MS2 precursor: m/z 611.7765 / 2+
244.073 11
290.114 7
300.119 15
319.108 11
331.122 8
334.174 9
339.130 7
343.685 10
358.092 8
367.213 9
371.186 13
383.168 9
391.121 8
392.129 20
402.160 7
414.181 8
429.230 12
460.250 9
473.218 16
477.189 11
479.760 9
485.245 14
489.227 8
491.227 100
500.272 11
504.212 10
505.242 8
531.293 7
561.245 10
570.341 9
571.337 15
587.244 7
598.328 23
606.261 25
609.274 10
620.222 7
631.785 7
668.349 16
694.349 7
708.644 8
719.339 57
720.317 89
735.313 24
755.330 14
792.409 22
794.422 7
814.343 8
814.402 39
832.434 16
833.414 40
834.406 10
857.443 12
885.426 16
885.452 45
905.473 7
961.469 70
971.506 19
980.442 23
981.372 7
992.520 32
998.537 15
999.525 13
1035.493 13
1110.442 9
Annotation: 491.227: y4 | 606.261: y5 | 719.339: y6 | 832.434: y7 | 961.469: y8 | 561.245: y9++ | 391.121: b3 | 504.212: b4 | 473.218: y4-H2O | 814.402: y7-H2O | 244.073: b2-H2O
Putative peptide: TC(cam)ELLDPC(cam)SK [very strong]
PTMs: carbamidomethylation on C2 and carbamidomethylation on C8; Chemical formula: C49H83N13O19S2; Calculated mass: 1221.5370 Da; Error: +1.2 ppm; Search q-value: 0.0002; Protein match: Stabilin-1 (STAB1, Q9NY15); Protein positions: 1537-1546; Protein's organism: Homo sapiens; Neutral mass: 1221.538 Da

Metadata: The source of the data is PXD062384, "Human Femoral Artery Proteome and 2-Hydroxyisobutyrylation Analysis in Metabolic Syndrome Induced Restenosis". Sample species: Homo sapiens. Tissue ground in liquid nitrogen, lysed in Triton X-100 buffer with protease inhibitors, acetone precipitated, trypsin digested, reduced and alkylated, desalted on Strata X SPE; Khib peptide enrichment for the modification analysis; timsTOF Pro LC-MS/MS. Protein cleavage by trypsin. Note that the instrument was timsTOF Pro. Processing: isotope clusters collapsed and converted to charge 1; other peaks left as measured.